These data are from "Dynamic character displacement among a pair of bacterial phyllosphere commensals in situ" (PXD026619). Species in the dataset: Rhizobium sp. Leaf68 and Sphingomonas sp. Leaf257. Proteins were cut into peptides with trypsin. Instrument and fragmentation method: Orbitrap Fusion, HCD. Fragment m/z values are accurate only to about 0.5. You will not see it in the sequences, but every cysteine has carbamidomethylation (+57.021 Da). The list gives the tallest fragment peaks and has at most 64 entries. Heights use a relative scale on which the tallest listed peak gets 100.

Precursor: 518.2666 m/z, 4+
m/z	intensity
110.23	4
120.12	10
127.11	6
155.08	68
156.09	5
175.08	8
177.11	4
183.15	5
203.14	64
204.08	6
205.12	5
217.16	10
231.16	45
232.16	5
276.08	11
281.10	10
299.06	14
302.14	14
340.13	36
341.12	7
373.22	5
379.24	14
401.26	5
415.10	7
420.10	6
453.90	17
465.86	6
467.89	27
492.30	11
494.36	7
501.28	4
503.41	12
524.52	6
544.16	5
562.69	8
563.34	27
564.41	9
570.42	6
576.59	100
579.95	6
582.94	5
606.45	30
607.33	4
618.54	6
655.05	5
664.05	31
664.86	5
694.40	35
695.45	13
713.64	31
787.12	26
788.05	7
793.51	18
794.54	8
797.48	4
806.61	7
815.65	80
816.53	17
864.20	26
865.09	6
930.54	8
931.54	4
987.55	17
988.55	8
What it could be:
  VMLPGFVDSHGHVMALGFR: very high
Modified residues: none
Formula: C94H144N26O23S2
Precursor mass error: +1.6 ppm
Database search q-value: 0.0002
Residues the ladder does not order: V1-M2, G17-F18
Peak annotations:
110.23	4	imm(H)
120.12	10	imm(F)
127.11	6	?
155.08	68	?
156.09	5	?
175.08	8	y1+
177.11	4	?
183.15	5	?
203.14	64	a2+
204.08	6	?
205.12	5	?
217.16	10	?
231.16	45	b2+
232.16	5	?
276.08	11	?
281.10	10	?
299.06	14	?
302.14	14	?
340.13	36	?
341.12	7	?
373.22	5	?
379.24	14	y3+
401.26	5	?
415.10	7	?
420.10	6	?
453.90	17	?
465.86	6	y8++
467.89	27	?
492.30	11	y4+
494.36	7	y9++
501.28	4	?
503.41	12	b14+++
524.52	6	?
544.16	5	?
562.69	8	y10++
563.34	27	y5+
564.41	9	y5+ 13C
570.42	6	?
576.59	100	y16+++
579.95	6	?
582.94	5	?
606.45	30	y11++
607.33	4	?
618.54	6	?
655.05	5	?
664.05	31	y12++
664.86	5	?
694.40	35	y6+
695.45	13	y6+ 13C
713.64	31	y13++
787.12	26	y14++
788.05	7	?
793.51	18	y7+
794.54	8	y7+ 13C
797.48	4	?
806.61	7	?
815.65	80	y15++
816.53	17	?
864.20	26	y16++
865.09	6	?
930.54	8	y8+
931.54	4	y8+ 13C
987.55	17	y9+
988.55	8	y9+ 13C